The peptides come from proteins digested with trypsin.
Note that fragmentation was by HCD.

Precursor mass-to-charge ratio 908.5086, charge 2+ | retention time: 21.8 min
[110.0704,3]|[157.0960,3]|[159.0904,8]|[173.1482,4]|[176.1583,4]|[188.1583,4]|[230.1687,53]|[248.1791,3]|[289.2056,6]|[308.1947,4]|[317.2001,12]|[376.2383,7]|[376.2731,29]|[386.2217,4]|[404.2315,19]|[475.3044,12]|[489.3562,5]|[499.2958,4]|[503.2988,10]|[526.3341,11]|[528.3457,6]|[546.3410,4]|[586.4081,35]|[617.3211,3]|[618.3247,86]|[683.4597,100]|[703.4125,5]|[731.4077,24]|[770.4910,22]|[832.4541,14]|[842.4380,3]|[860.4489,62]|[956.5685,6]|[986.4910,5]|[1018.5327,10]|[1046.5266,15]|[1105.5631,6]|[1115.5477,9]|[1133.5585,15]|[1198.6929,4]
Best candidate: (tmt)-SSVDLEWSPPLK(tmt), 99%
Matched intensity: 92%
Precursor neutral mass: 1815.003 Da
Peaks accounted for:
m/z 683.4597: y4
m/z 618.3247: b4
m/z 860.4489: b6
m/z 230.1687: whole tag
m/z 586.4081: y3
m/z 376.2731: y1
m/z 731.4077: b5
m/z 770.4910: y5
m/z 404.2315: b2
m/z 1046.5266: b7
m/z 1133.5585: b8
m/z 832.4541: a6
m/z 317.2001: b1
m/z 475.3044: a3
m/z 503.2988: b3
m/z 1018.5327: a7
m/z 1115.5477: b8-H2O
m/z 159.0904: imm W
m/z 376.2383: a2
m/z 289.2056: a1
m/z 1105.5631: a8
m/z 956.5685: y6
m/z 489.3562: y2
m/z 703.4125: a5
m/z 386.2217: b2-H2O
m/z 308.1947: internal PPL
m/z 1198.6929: y8
m/z 842.4380: b6-H2O